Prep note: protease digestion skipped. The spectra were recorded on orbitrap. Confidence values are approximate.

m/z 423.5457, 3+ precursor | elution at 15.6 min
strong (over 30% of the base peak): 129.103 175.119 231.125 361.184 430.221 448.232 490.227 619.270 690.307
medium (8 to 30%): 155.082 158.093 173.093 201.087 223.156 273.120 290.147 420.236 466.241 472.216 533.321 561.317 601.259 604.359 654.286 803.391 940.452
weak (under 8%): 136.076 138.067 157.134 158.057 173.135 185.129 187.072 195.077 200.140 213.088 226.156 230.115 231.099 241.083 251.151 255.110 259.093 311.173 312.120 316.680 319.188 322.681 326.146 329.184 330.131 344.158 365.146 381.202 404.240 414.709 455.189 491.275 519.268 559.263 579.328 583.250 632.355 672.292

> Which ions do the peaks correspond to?
y1 = 175.119 | y2 = 290.147 | y3 = 361.184 | y4 = 490.227 | y5 = 619.270 | y6 = 690.307 | y7 = 803.391 | y8 = 940.452 | b2 = 201.087 | b3 = 329.184 | b4 = 466.241 | b5 = 579.328 | y1-NH3 = 158.093 | y2-NH3 = 273.120 | y3-NH3 = 344.158 | y4-H2O = 472.216 | y5-H2O = 601.259 | y6-H2O = 672.292 | b3-H2O = 311.173 | b4-H2O = 448.232 | b5-H2O = 561.317 | b6-H2O = 632.355 | b6-H2O++ = 316.680 | b7-H2O++ = 381.202 | a2 = 173.093 | int IA-CO = 157.134 | int IA = 185.129 | int AD = 187.072 | int AK = 200.140 | int HI-CO = 223.156 | int EE-CO = 231.099 | int EE-H2O = 241.083 | int HI = 251.151 | int EE = 259.093 | int AEE-H2O = 312.120 | int AEE = 330.131

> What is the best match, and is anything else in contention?
EAKHIAEEADR
Est. probability: 99%

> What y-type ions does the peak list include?
y1, y2, y3, y4, y5, y6, y7 and y8.

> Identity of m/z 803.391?
The peak at m/z 803.391 belongs to y7, i.e. the last 7 residues (IAEEADR), charge 1+.